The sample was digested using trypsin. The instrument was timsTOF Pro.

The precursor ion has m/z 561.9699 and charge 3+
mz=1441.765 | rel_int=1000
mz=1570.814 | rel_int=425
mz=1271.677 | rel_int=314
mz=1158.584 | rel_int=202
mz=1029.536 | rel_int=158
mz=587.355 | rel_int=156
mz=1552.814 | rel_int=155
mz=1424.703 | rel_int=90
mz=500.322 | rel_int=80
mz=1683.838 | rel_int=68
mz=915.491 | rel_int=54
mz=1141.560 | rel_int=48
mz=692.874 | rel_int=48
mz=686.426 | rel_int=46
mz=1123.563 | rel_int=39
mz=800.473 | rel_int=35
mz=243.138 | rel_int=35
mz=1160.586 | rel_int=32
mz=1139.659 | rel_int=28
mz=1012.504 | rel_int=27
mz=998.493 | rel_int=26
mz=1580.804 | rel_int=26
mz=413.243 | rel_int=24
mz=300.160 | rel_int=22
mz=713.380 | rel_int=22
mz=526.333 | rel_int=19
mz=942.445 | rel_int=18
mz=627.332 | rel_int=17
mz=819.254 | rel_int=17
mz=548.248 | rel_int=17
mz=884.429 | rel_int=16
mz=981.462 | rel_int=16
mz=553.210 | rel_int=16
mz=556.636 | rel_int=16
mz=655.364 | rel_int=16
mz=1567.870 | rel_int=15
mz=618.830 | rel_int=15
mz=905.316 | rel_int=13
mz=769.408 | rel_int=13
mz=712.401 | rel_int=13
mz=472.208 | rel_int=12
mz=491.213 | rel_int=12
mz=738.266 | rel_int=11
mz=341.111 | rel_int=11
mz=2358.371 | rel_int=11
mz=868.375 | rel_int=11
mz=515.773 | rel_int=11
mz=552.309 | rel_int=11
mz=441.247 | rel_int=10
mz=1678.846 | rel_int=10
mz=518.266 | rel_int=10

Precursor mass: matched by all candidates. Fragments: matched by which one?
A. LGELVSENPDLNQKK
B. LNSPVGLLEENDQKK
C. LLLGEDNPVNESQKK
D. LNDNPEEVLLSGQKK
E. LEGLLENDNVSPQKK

Option: E; peptide: LEGLLENDNVSPQKK. Ion types: b and y; matched: 6 for A, 2 for B, 4 for C, 2 for D and 19 for E.

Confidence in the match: confident
Marked peaks: 1441.765 y13, 1570.814 y14, 1271.677 y11, 1158.584 y10, 1029.536 y9, 587.355 y5, 1552.814 y14-H2O, 500.322 y4, 915.491 y8, 1141.560 y10-NH3, 692.874 y12^2+, 686.426 y6, 800.473 y7, 243.138 b2, 1012.504 y9-NH3, 998.493 b9, 413.243 b4, 300.160 b3, 526.333 b5, 627.332 y11-H2O^2+, 884.429 b8, 981.462 b9-NH3, 655.364 b6, 769.408 b7, 472.208 internal LEND, 441.247 internal SPQK